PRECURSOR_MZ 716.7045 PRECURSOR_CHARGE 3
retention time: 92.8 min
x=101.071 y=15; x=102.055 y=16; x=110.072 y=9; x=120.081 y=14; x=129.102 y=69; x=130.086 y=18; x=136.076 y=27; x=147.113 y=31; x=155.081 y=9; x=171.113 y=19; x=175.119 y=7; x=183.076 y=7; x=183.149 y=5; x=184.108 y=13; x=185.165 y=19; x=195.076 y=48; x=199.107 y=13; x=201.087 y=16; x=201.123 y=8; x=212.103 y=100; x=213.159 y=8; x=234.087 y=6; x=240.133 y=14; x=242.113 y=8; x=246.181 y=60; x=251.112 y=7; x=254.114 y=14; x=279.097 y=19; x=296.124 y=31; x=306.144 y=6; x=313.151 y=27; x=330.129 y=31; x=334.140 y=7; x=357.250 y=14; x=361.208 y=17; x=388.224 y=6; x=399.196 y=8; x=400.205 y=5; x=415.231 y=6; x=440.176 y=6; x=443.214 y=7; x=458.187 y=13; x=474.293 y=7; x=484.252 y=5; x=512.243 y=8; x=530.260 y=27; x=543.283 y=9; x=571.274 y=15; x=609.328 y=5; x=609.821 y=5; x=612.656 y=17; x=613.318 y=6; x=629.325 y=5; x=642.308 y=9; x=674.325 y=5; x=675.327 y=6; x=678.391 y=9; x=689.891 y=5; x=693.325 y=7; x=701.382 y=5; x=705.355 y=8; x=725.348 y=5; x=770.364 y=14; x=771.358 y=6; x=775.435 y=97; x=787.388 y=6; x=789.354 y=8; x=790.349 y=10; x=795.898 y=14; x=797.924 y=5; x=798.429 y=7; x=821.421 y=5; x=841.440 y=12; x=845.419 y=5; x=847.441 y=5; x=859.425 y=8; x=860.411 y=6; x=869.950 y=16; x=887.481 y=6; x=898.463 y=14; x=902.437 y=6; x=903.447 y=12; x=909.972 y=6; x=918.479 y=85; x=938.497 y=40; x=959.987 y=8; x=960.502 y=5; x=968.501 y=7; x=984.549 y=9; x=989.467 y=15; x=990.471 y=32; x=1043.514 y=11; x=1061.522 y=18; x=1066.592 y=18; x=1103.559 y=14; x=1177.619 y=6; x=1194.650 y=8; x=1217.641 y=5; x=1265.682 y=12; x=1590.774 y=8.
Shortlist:
1. NPTPGSSELAQKYPGFIDVK (prob. 99%)
Elemental formula: C97H150N24O31
Calculated monoisotopic mass: 2147.0899 Da
Precursor mass error: +0.8 ppm
Intensity explained: 62%
Protein: Arylacetamide deacetylase (Aadac, Q99PG0)
Position in protein: 298-317
Precursor neutral mass: 2147.092 Da
Ion assignments: {"147.113": "y1", "246.181": "y2", "361.208": "y3", "474.293": "y4", "775.435": "y7", "388.224": "y7 2+", "938.497": "y8", "1066.592": "y9", "1194.650": "y10", "1265.682": "y11", "689.891": "y12 2+", "797.924": "y14 2+", "841.440": "y15 2+", "869.950": "y16 2+", "918.479": "y17 2+", "612.656": "y17 3+", "212.103": "b2", "313.151": "b3", "129.102": "y1-H2O", "130.086": "y1-NH3", "1177.619": "y10-NH3", "909.972": "y17-NH3 2+", "195.076": "b2-NH3", "296.124": "b3-NH3", "184.108": "a2", "155.081": "internal PG", "171.113": "internal PT-CO", "199.107": "internal PT", "242.113": "internal PGS", "415.231": "internal PGFI", "458.187": "internal PGSSE", "530.260": "internal PGFID", "571.274": "internal PGSSEL", "629.325": "internal PGFIDV", "101.071": "imm(Q)", "102.055": "imm(E)", "120.081": "imm(F)", "136.076": "imm(Y)", "798.429": "y14 2+ M+1"}

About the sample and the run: Sample source (organism): Mus musculus. For digestion, trypsin was used.